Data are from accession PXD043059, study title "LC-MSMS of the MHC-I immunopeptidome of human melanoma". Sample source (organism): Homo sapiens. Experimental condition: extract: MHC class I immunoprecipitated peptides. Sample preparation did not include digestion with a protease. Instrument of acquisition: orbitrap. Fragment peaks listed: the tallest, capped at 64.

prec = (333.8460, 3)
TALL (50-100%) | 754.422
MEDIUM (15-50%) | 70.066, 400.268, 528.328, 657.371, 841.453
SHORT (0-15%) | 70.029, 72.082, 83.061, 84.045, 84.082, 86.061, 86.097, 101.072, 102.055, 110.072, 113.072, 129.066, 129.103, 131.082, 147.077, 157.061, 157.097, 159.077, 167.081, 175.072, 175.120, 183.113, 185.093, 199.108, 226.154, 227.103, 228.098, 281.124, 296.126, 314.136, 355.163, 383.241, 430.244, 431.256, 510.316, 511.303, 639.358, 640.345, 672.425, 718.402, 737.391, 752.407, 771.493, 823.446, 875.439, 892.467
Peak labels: {"175.120": "y1 +R", "400.268": "y3 +PK", "528.328": "y4 +Q", "657.371": "y5 +E", "754.422": "y6 +P", "841.453": "y7 +S", "159.077": "b2 +AS", "383.241": "y3-NH3", "510.316": "y4-H2O", "511.303": "y4-NH3", "639.358": "y5-H2O", "640.345": "y5-NH3", "737.391": "y6-NH3", "823.446": "y7-H2O", "228.098": "b3-H2O", "131.082": "a2", "147.077": "int(SS-CO)", "157.061": "int(SS-H2O)", "157.097": "int(SP-CO)", "167.081": "int(SP-H2O)", "175.072": "int(SS)", "185.093": "int(SP)", "199.108": "int(PE-CO)", "226.154": "int(PK)", "227.103": "int(PE)", "296.126": "int(SPE-H2O)", "314.136": "int(SPE)", "355.163": "int(PEQ)", "70.066": "P immonium", "84.045": "E-H2O immonium", "84.082": "K-NH3 immonium", "101.072": "Q immonium", "102.055": "E immonium"}
Peptide candidates:
1. ASSPEQPKR	99%
Mods: none
Formula: C41H70N14O15
Error: +1.7 ppm
Explained intensity: 86%
Cleavages seen: 6 of 8
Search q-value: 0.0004
Source protein: ETS-related transcription factor Elf-1 (ELF1, P32519)
Residues: 166-174
Precursor neutral mass: 998.516 Da
Order not shown by the fragments: A1-S2, P7-K8